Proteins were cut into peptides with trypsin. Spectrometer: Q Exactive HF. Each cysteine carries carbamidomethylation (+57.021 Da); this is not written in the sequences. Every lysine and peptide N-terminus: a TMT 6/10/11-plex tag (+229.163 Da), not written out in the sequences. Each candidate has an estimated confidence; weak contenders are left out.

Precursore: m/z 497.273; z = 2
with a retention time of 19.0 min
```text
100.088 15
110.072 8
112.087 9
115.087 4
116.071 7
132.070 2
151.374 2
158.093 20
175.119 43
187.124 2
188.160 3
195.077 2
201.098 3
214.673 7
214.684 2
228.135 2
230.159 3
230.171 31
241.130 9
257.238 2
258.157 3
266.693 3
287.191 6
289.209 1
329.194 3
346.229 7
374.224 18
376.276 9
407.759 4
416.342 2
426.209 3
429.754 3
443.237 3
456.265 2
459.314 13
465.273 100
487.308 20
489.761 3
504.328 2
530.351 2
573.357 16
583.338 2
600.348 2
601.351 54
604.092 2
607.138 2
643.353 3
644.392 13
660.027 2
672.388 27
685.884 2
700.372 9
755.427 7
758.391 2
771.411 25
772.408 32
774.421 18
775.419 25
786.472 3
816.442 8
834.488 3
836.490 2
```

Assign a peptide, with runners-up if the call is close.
{"GSINAM[Oxidation]R": 0.98}

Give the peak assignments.
112.087 imm R-NH3, 158.093 y1-NH3, 175.119 y1, 230.171 whole tag, 258.157 y2-CH4SO, 287.191 b1, 329.194 y3-CH4SO, 346.229 a2, 374.224 b2, 443.237 y4-CH4SO, 459.314 a3, 465.273 precursor-CH4SO++, 487.308 b3, 573.357 a4, 583.338 b4-H2O, 601.351 b4, 643.353 y6-CH4SO, 644.392 a5, 672.388 b5, 755.427 b6-CH4SO

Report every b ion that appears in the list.
b1, b2, b3, b4 and b5.

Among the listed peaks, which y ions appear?
y1.

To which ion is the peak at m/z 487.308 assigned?
The peak at m/z 487.308 belongs to b3, i.e. the first 3 residues (GSI), charge 1+.

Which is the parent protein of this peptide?
Glutathione S-transferase kappa 1 (Gstk1, Q9DCM2), residues 95 to 101.